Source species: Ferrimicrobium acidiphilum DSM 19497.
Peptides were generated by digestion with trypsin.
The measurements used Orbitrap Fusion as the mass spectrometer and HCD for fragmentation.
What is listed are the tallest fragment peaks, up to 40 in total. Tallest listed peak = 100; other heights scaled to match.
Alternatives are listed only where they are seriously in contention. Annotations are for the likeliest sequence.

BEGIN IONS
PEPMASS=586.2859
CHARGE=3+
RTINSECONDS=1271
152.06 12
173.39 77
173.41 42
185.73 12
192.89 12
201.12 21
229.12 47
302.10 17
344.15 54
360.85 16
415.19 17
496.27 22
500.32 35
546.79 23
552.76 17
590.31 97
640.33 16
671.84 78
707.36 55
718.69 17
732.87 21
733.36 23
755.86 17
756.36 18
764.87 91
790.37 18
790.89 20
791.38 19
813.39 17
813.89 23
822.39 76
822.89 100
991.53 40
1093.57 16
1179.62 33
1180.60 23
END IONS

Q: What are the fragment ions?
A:
500.32: y4
991.53: y9
496.27: y9++
546.79: y10++
1179.62: y11
590.31: y11++
671.84: y12++
707.36: y13++
764.87: y14++
822.39: y15++
229.12: b2
344.15: b3
415.19: b4
755.86: y14-H2O++
756.36: y14-NH3++
813.39: y15-H2O++
813.89: y15-NH3++
201.12: a2
302.10: internal DDA
822.89: y15++ M+1

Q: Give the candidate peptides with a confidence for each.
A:
* LDDAYSTGSSM[Oxidation]LPQKK | very strong, 99%